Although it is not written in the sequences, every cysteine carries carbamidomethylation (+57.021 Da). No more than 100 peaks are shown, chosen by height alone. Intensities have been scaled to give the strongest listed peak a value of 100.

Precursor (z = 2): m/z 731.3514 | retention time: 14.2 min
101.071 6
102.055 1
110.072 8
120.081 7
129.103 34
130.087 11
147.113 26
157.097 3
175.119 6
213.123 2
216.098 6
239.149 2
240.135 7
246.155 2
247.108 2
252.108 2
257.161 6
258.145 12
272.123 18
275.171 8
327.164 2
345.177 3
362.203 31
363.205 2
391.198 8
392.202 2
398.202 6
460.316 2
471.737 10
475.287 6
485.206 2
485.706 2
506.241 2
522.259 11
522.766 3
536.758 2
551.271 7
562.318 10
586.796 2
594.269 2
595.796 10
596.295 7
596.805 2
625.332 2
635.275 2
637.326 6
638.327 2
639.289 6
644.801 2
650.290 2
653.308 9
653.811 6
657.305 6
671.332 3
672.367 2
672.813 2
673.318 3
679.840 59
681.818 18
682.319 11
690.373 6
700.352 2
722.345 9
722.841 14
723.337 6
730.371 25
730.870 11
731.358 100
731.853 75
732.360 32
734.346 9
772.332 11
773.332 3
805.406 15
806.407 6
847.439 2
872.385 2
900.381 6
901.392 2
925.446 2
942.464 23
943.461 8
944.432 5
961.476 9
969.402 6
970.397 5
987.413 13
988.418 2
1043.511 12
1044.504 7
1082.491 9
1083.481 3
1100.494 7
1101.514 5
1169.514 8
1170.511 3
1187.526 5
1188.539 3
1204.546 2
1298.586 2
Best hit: VGDFTHDQSISQK, probability 0.99
Elemental formula: C62H96N18O23
Calculated mass: 1460.6896 Da
Mass error: -0.9 ppm
Intensity explained: 54%
Cleavages seen: 12 of 12
Organism: Homo sapiens
Residues whose order the peaks leave open: none
Peak assignments:
| m/z | ion |
|---|---|
| 147.113 | y1 |
| 275.171 | y2 |
| 362.203 | y3 |
| 475.287 | y4 |
| 562.318 | y5 |
| 690.373 | y6 |
| 805.406 | y7 |
| 942.464 | y8 |
| 471.737 | y8^2 |
| 1043.511 | y9 |
| 522.259 | y9^2 |
| 595.796 | y10^2 |
| 653.308 | y11^2 |
| 681.818 | y12^2 |
| 157.097 | b2 |
| 272.123 | b3 |
| 657.305 | b6 |
| 772.332 | b7 |
| 900.381 | b8 |
| 987.413 | b9 |
| 1100.494 | b10 |
| 1187.526 | b11 |
| 594.269 | b11^2 |
| 130.087 | y1-NH3 |
| 257.161 | y2-H2O |
| 258.145 | y2-NH3 |
| 345.177 | y3-NH3 |
| 672.367 | y6-H2O |
| 925.446 | y8-NH3 |
| 672.813 | y12-H2O^2 |
| 639.289 | b6-H2O |
| 969.402 | b9-H2O |
| 485.206 | b9-H2O^2 |
| 1082.491 | b10-H2O |
| 1169.514 | b11-H2O |
| 129.103 | a2 |
| 872.385 | a8 |
| 722.345 | precursor-H2O^2 |
| 722.841 | precursor-NH3^2 |
| 216.098 | int. QS |
| 101.071 | imm Q |
| 110.072 | imm H |
| 120.081 | imm F |
| 363.205 | y3 isotope |
| 485.706 | b9-H2O^2 isotope |
| 522.766 | y9^2 isotope |
| 596.295 | y10^2 isotope |
| 653.811 | y11^2 isotope |
| 673.318 | y12-H2O^2 isotope |
| 682.319 | y12^2 isotope |
| 723.337 | precursor-NH3^2 isotope |
| 773.332 | b7 isotope |
| 806.407 | y7 isotope |
| 901.392 | b8 isotope |
| 943.461 | y8 isotope |
| 970.397 | b9-H2O isotope |
| 988.418 | b9 isotope |
| 1170.511 | b11-H2O isotope |
| 1188.539 | b11 isotope |

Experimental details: Sample species: Homo sapiens. The sample: run type: fraction series; strain: Hep3B; material: cells; health: hepatocellular carcinoma; method: Q Exactive, data-dependent LC-MS/MS; fraction: fraction 22. Tandem mass spectra were obtained by HCD.